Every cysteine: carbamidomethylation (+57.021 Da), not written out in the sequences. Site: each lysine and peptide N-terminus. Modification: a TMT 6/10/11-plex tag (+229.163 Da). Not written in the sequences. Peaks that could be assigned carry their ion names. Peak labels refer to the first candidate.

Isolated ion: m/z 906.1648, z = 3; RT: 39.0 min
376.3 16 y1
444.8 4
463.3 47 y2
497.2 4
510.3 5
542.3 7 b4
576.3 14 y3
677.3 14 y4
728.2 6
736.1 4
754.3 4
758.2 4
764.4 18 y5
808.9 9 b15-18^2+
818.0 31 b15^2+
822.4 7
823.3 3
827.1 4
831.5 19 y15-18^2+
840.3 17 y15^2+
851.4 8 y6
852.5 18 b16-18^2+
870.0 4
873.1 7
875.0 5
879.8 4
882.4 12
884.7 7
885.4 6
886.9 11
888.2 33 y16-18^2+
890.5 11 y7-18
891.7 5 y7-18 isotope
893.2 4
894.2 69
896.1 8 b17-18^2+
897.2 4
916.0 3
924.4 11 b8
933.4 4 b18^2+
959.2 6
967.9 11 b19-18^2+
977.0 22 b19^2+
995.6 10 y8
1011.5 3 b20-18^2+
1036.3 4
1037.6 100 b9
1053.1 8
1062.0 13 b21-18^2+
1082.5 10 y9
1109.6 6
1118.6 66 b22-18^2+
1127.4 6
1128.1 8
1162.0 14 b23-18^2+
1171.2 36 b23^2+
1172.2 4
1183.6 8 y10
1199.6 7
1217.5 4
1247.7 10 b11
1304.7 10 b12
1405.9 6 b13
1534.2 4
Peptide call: GPTGPPSTLPLGTQTSSGSSTLSK
Assignment confidence: 0.99
Other candidates: none close
Molecular formula: C111[13C]8H200N28[15N]2O41
Precursor mass error: +1.1 ppm
Explained intensity: 72%
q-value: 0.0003

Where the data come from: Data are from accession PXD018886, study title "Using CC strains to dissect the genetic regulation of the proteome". Sampled organism(s): Mus musculus. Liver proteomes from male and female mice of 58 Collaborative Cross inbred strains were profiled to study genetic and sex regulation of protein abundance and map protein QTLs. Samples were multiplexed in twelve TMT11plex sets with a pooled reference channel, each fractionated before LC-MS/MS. Liver lysed in urea/EPPS, reduced, alkylated, Lys-C/trypsin digested, TMT11plex labelled with pooled reference channel, basic pH reversed-phase fractionation (12 of 24 fractions), nanoLC on Accucore C18, Orbitrap Fusion Lumos SPS-MS3. Sample conditions: material: liver; strain: Collaborative Cross inbred strains (mixed); mixed: 10 Collaborative Cross mice of both sexes plus pooled reference channel. Digest: trypsin. The spectra come from Orbitrap Fusion Lumos, and fragmentation was by CID. Expect fragment mass errors of up to 0.5 m/z.